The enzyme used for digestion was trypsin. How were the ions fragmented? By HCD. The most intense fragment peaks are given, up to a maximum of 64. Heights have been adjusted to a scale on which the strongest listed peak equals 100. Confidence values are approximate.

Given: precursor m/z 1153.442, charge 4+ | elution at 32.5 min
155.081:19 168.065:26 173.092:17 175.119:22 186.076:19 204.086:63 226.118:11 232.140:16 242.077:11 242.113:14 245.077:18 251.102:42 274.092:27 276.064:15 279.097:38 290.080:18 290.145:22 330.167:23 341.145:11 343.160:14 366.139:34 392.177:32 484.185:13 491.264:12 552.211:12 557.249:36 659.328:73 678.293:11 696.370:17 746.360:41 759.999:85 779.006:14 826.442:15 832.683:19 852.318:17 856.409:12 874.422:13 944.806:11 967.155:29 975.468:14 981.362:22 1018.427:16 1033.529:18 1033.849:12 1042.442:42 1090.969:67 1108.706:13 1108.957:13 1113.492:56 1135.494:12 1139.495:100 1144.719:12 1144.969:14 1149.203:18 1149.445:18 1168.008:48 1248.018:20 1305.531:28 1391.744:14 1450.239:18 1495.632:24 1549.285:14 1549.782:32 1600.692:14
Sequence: DYLC(cam)DGQEDC(cam)EDGSDELDC(cam)GPPPPC(cam)EPNEFPC(cam)GNGHC(cam)ALK - 0.90
Mods: carbamidomethylation on C4, carbamidomethylation on C10, carbamidomethylation on C19, carbamidomethylation on C25, carbamidomethylation on C32 and carbamidomethylation on C37 | Backbone bonds with an ion: 15 of 39 | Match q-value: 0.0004 | Precursor neutral mass: 4609.739 Da
Assigned peaks:
y_4	491.264
y_8	856.409
y_10	1113.492
y_10++	557.249
y_14	1600.692
y_18++	1042.442
y_19++	1090.969
y_20++	1139.495
y_20+++	759.999
y_21++	1168.008
y_21+++	779.006
y_22++	1248.018
y_23++	1305.531
b_2	279.097
b_3	392.177
b_4	552.211
b_7	852.318
b_8	981.362
a_2	251.102
int GP	155.081
int ED	245.077
int C(cam)D	276.064
int C(cam)E	290.080
int EPN	341.145
int PPC(cam)E	484.185
int PPPPC(cam)E	678.293